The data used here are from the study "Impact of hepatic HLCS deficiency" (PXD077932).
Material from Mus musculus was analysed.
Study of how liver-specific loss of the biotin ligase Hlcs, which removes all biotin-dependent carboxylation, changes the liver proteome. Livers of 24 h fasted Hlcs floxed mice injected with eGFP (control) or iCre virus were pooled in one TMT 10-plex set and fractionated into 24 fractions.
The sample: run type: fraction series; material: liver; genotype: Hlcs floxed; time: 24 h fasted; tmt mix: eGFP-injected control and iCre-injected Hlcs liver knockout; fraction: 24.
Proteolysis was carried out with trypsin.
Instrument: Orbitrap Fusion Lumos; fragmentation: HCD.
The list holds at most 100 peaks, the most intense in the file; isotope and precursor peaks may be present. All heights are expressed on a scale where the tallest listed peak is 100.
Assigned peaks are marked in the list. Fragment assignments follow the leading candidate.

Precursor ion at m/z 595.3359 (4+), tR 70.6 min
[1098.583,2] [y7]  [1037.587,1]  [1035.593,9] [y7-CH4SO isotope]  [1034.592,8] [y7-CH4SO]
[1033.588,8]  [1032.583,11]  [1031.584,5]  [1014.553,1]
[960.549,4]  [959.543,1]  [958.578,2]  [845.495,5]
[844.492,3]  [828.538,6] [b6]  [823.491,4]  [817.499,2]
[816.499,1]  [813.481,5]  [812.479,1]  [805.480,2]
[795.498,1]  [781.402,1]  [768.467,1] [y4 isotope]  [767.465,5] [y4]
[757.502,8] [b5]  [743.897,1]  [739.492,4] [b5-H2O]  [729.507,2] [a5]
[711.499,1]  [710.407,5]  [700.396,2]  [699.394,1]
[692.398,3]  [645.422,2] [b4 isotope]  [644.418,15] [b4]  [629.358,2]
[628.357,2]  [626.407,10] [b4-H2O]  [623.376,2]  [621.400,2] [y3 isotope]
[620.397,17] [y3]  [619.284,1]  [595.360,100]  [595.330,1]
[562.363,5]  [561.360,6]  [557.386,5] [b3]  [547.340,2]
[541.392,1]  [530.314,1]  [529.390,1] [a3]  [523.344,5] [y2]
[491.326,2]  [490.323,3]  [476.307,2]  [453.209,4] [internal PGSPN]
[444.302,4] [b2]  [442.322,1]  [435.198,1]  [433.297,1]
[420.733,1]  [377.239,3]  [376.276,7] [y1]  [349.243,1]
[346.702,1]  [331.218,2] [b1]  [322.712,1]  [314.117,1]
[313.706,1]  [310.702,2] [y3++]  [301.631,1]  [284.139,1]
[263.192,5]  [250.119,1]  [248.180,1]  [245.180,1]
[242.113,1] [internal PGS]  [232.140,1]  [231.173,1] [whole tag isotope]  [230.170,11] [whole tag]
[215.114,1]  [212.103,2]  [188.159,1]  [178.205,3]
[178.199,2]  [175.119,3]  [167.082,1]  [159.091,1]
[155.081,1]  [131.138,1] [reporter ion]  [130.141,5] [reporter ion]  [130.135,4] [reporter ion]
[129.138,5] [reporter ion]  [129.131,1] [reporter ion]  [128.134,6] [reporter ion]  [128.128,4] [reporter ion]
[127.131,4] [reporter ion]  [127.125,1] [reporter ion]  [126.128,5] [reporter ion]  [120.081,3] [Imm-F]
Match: [TMT6plex]-TLISLAPGSPNPSM[Oxidation]FPFK[TMT6plex]
Assignment confidence: very high, 99%
Modified residues: a TMT 6/10/11-plex tag on the N-terminus, oxidation on M14 and a TMT 6/10/11-plex tag on K18 | Precursor error: +1.0 ppm | Explained intensity: 41% | Backbone bonds with an ion: 11 of 17 | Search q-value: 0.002 | Source protein: Kynurenine/alpha-aminoadipate aminotransferase, mitochondrial (Aadat, Q9WVM8) | Species: Mus musculus | Observed mass: 2377.314 Da | Order taken from the database: P7-N11, P12-M14
Probable second peptide in the scan: [TMT6plex]-FLAPWIGR, 2+, precursor 594.86. Ions: 175.119: y1, 232.140: y2, 490.323: b2, 561.360: b3, 628.357: y5, 699.394: y6, 812.479: y7, 844.492: b5